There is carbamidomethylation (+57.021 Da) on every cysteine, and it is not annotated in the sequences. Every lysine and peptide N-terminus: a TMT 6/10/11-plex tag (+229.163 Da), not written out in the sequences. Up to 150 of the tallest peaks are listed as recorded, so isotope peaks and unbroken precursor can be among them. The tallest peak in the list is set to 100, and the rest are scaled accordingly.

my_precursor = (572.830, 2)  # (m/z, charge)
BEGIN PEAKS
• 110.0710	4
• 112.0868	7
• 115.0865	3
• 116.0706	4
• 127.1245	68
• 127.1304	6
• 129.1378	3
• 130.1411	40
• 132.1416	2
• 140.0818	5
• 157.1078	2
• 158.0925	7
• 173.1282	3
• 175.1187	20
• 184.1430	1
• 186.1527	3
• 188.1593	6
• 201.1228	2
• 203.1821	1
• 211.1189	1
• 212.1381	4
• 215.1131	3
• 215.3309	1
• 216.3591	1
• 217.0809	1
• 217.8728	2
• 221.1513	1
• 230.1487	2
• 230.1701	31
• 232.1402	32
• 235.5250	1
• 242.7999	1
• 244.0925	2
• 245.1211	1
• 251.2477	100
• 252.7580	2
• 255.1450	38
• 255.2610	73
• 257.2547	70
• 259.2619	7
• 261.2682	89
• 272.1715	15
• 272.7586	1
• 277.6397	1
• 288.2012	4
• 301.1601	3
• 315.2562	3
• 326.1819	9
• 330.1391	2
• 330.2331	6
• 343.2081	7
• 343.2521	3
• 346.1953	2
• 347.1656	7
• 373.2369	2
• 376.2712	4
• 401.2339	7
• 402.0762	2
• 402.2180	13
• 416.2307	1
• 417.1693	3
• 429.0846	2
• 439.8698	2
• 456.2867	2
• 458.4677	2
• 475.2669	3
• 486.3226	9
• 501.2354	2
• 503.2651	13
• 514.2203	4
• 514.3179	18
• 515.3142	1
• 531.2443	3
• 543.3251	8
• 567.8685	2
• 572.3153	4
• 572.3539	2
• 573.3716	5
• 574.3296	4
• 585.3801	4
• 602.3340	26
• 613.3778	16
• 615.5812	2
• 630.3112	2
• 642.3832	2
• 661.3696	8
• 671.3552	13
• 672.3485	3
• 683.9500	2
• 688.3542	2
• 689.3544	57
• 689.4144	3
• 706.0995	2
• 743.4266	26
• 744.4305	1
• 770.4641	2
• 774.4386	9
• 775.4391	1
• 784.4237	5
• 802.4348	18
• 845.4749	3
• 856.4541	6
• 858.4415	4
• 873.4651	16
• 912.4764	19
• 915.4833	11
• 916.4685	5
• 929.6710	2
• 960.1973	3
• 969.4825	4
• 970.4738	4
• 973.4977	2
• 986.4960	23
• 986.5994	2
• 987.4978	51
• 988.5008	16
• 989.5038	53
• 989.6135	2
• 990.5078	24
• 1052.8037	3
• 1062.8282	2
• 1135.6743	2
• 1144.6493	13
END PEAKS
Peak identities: reporter 127.1245 | reporter 130.1411 | y2-NH3 255.1450 | intact tag 230.1701 | b4 602.3340 | y1 175.1187 | y2 272.1715 | b3 503.2651 | b5-H2O 671.3552 | p 1144.6493 | b2 402.2180 | y3-NH3 326.1819 | y5 543.3251 | immonium R-NH3 112.0868 | y3 343.2081 | y1-NH3 158.0925 | reporter 127.1304 | a3 475.2669 | reporter 129.1378 | y4 456.2867 | y6 642.3832 | y1-H2O 157.1078
Suggested sequence: GDTVSIAPR
Assignment confidence: 99%
Modifications: only the fixed ones
Chemical formula: C46[13C]4H86N13[15N]O16
Theoretical neutral mass: 1143.6451 Da
Bonds covered: 7 of 8
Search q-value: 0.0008
Protein match: Calponin-homology (CH) domain-containing protein (MGAL_10B049291, A0A8B6DES3)
Neutral mass: 1143.645 Da
Residues the ladder does not order: G1-D2

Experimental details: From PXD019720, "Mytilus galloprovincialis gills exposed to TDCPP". The sample was obtained from Mytilus galloprovincialis. Recorded for this sample: run type: fraction series; material: gills; mixed conditions: control, solvent control (acetone) and TDCPP 10 µg/L at 7 and 28 days; extract: high pH reversed-phase peptide fraction; fraction: fraction 3. Digestion was done with trypsin. Data acquired on LTQ Orbitrap Elite.